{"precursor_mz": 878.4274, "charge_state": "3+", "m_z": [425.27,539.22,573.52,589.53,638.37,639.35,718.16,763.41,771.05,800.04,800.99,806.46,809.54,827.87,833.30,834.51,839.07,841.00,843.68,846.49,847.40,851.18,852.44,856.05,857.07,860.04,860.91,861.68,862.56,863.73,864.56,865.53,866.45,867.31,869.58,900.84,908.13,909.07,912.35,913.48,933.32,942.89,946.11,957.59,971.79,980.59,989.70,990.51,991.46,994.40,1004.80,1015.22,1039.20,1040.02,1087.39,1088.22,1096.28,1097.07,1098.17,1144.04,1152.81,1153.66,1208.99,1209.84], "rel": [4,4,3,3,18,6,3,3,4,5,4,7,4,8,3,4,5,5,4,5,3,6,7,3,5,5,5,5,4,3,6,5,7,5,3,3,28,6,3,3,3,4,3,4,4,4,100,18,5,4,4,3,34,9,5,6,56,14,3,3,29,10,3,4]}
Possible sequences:
  ESILNVYSEYAVM[Oxidation]SEEEIKLDR - 90%
Mods: oxidation on M13
Mass error: +1.0 ppm
Share of listed intensity explained: 51%
Measured neutral mass: 2632.260 Da
Residues whose order the peaks leave open: E1-I3, Y10-R22
Explained peaks: b4-H2O 425.27, b6-H2O 638.37, y13²⁺ 800.04, y14²⁺ 864.56, y15²⁺ 908.13, y16²⁺ 989.70, y17²⁺ 1039.20, y18²⁺ 1096.28, y19²⁺ 1152.81

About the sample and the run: The sample comes from Chlamydomonas reinhardtii. Conditions of this sample: run type: fraction series; strain: UTEX 2337 (cell wall-less); material: whole cells; extract: nuclear extract (CelLytic PN kit); method: size exclusion fractionation (BioSep-SEC-s4000), Orbitrap Fusion; fraction: 27. The protein sample was treated with trypsin for digestion. The fragment scans are low resolution (about ±0.5 m/z).